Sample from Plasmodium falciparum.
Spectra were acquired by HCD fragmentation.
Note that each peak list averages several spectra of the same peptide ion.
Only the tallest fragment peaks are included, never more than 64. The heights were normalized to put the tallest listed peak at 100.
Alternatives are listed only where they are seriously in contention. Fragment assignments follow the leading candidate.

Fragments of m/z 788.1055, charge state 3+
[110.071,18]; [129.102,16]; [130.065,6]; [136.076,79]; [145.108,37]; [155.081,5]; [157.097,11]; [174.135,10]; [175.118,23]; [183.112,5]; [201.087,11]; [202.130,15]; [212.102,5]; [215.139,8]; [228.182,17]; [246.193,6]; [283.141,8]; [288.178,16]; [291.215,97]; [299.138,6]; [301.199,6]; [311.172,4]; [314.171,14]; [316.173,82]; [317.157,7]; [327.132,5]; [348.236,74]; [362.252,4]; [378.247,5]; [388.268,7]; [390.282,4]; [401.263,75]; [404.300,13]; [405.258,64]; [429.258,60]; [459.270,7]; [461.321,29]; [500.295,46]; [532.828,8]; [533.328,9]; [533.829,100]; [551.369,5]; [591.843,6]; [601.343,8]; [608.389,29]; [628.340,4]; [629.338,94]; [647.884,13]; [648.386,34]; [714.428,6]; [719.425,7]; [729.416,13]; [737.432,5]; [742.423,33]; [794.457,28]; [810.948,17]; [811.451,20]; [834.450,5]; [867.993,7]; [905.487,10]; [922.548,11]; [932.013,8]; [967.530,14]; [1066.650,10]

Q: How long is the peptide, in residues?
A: 17 residues.

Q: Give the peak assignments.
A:
y1: 291.215
y2: 348.236
y3: 461.321
y4: 608.389
y5: 737.432
y6: 794.457
y7: 1066.650
y7(2+): 533.829
y9(2+): 647.884
y10(2+): 729.416
y11(2+): 810.948
y13(2+): 932.013
y14(2+): 967.530
b1: 202.130
b2: 316.173
b3: 429.258
b4: 500.295
b5: 629.338
b6: 742.423
b7: 905.487
y5-H2O: 719.425
a1: 174.135
a2: 288.178
a3: 401.263
a5: 601.343
a6: 714.428
int. AE: 201.087
int. YY-CO: 299.138
int. IAE: 314.171
int. YY: 327.132
int. K(itraq4)GE: 459.270
imm Y: 136.076
intact tag: 145.108
y11(2+) 13C: 811.451

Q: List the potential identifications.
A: (itraq4)-GNIAEIYYLDK(itraq4)GEFLGK(itraq4) (almost certain)

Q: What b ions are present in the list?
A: b1, b2, b3, b4, b5, b6 and b7.

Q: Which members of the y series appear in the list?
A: y1, y2, y3, y4, y5, y6, y7, y9, y10, y11, y13 and y14.

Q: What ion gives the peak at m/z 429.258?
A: m/z 429.258, ion b3, the first 3 residues (GNI), charge 1+.